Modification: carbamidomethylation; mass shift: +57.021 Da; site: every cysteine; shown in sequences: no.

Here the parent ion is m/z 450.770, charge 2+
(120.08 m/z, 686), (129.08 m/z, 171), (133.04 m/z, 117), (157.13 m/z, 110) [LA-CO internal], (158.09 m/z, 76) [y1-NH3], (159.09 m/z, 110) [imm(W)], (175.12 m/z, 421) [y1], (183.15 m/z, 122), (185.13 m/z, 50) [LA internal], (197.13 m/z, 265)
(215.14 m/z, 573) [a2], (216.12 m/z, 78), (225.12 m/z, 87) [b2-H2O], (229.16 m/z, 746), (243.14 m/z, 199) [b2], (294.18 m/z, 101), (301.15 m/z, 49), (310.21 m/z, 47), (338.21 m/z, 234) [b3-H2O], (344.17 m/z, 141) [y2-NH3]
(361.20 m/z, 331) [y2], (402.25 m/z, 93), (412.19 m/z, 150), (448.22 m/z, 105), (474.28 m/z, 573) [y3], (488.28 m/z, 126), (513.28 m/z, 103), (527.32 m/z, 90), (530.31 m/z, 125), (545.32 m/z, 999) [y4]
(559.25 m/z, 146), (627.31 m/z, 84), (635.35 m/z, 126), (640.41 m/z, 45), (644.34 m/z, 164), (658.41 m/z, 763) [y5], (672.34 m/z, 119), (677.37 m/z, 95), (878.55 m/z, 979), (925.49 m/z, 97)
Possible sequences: {"ELLALWR": "secure"}
Monoisotopic mass: 899.5229 Da
Backbone bonds with an ion: 5 of 6
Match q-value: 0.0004
Source protein: Transcriptional regulator, MerR family (BruAb1_0216, Q57FF9)
Location: 65-71

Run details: The biological material was derived from Brucella abortus. Experimental condition: strain: 104-M; material: cells. Protein digestion was performed with trypsin. The data come from Q Exactive.